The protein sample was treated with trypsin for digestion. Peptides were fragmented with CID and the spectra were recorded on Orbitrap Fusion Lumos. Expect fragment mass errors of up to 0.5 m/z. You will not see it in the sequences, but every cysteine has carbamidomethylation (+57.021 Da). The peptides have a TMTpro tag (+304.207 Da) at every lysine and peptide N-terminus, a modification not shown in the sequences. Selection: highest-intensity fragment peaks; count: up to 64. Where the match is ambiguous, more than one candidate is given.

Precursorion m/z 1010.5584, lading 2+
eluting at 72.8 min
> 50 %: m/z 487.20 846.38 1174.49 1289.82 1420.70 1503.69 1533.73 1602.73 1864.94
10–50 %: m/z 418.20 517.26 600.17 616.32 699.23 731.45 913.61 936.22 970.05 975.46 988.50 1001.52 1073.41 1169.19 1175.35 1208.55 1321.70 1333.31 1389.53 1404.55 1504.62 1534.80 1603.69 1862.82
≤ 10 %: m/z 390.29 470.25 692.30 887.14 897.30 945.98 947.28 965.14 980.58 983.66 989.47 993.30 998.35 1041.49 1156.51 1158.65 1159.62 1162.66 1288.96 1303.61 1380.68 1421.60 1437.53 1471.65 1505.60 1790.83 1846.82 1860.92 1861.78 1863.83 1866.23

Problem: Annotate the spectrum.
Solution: y4 487.20, y5 +I 600.17, y6 +V 699.23, y8 +TL 913.61, y9 +C 1073.41, y10 +T 1174.49, y12 +DD 1404.55, y13 +V 1503.69, y14 +V 1602.73, b1 +L 418.20, b2 +V 517.26, b3 +V 616.32, b4 +D 731.45, b5 +D 846.38, b6 +T 947.28, b8 +CT 1208.55, b9 +L 1321.70, b10 +V 1420.70, b11 +I 1533.73, y4-NH3 470.25, y10-H2O 1156.51, b9-H2O 1303.61, a1 390.29, precursor-H2O²⁺ 1001.52, y10 M+1 1175.35, b10 M+1 1421.60, y13 M+1 1504.62, b11 M+1 1534.80, y14 M+1 1603.69

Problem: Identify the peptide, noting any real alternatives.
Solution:
* LVVDDTCTLVIPQSR (prob. 0.99)

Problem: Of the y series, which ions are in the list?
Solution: y4, y5, y6, y8, y9, y10, y12, y13 and y14.

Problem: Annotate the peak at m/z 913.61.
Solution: The ion y8 accounts for m/z 913.61: the last 8 residues (TLVIPQSR), charge 1+.

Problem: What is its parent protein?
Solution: Titin (TTN, Q8WZ42), residues 17100 to 17114.